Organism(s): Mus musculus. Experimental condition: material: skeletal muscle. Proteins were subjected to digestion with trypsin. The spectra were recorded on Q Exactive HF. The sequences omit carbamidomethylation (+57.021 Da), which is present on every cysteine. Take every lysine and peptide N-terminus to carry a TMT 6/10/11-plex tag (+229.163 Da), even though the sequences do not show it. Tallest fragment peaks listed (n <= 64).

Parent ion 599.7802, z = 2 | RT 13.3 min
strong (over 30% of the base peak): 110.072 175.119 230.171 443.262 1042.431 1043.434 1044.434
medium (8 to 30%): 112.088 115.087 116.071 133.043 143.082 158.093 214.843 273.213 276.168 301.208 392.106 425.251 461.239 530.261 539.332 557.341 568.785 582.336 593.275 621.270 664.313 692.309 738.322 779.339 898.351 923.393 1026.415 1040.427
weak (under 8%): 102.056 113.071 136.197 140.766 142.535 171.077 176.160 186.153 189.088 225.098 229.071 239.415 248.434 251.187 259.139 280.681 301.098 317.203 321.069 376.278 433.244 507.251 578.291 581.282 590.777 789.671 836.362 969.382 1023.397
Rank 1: ACCASGSTR, 99%
Modifications: only the fixed ones; Elemental formula: C42[13C]4H80N15[15N]O17S2; Theoretical neutral mass: 1197.5433 Da; Error: +2.1 ppm; Bond coverage: 8 of 8; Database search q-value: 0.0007; Precursor neutral mass: 1197.546 Da; Termini: one end was not made by the enzyme
Fragment annotation: y1 (175.119); y2 (276.168); y5 (507.251); y6 (578.291); y7 (738.322); y8 (898.351); b1 (301.208); b2 (461.239); b3 (621.270); b4 (692.309); b5 (779.339); b6 (836.362); b7 (923.393); y1-NH3 (158.093); y2-NH3 (259.139); a1 (273.213); a2 (433.244); a3 (593.275); a4 (664.313); precursor-H2O++ (590.777); int(CCA) (392.106); immonium R-NH3 (112.088); immonium C(cam) (133.043); intact tag (230.171)